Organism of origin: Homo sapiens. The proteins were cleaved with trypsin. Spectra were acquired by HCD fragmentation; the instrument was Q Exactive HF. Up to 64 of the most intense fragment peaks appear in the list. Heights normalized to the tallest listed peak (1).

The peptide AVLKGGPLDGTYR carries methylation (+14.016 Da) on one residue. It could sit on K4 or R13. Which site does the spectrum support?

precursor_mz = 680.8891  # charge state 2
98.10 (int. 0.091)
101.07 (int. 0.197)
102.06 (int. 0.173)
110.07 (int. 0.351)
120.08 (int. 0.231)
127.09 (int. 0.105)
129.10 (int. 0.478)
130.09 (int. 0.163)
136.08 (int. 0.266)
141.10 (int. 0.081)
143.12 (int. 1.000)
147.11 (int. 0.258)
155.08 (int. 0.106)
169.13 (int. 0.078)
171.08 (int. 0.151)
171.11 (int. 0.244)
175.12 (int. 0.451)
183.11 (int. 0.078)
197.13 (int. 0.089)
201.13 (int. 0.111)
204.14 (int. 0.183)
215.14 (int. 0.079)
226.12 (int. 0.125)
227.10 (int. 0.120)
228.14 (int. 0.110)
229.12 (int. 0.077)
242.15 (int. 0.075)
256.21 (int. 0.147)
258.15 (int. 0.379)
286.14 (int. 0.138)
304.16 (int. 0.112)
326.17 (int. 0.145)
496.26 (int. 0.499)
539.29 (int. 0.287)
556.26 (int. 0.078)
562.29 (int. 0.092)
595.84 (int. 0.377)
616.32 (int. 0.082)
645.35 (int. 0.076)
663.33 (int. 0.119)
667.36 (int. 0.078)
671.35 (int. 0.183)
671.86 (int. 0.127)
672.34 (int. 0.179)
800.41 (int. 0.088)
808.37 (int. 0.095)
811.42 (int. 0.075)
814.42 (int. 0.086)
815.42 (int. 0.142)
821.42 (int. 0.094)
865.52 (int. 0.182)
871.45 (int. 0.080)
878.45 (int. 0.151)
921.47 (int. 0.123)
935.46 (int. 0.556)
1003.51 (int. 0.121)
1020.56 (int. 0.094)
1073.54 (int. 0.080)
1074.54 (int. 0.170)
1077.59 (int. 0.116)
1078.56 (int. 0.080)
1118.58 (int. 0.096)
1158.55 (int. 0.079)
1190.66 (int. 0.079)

The peptide is AVLK[+14.0157]GGPLDGTYR; the site is K4. The fragment evidence, y1 at 175.12, y4 at 496.26 and y9 at 935.46, agrees with K4 but not with R13.

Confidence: probable, 90%
Fragment ions:
m/z 143.12: a2
m/z 935.46: y9
m/z 496.26: y4
m/z 175.12: y1
m/z 595.84: y11++
m/z 539.29: y10++
m/z 136.08: imm. Y
m/z 171.11: b2
m/z 865.52: b9
m/z 878.45: y8
m/z 256.21: a3
m/z 326.17: internal PLD
m/z 286.14: internal LDG
m/z 1077.59: y10
m/z 821.42: y7
m/z 1190.66: y11